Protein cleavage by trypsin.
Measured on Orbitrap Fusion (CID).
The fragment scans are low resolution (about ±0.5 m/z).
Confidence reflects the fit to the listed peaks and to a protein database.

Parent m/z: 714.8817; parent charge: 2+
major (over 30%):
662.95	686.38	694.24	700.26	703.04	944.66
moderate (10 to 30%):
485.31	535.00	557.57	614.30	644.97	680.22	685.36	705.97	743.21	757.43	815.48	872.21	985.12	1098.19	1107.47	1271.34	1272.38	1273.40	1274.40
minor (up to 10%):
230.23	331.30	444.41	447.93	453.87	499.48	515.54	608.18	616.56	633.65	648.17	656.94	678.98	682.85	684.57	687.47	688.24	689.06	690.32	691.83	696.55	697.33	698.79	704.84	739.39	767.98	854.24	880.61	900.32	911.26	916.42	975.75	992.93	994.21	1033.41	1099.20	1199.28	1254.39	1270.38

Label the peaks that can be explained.
485.31 y3+ +YFR, 614.30 y4+ +E, 743.21 y5+ +E, 872.21 y6+ +E, 985.12 y7+ +L, 331.30 b1+ +[+229.1629]-T, 444.41 b2+ +L, 557.57 b3+ +L, 686.38 b4+ +E, 815.48 b5+ +E, 944.66 b6+ +E, 1107.47 b7+ +Y, 854.24 y6-H2O+, 916.42 a6+, 705.97 precursor-H2O++, 687.47 b4+ iso1

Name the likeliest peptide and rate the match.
{"[+229.1629]-TLLEEEYFR": "99%"}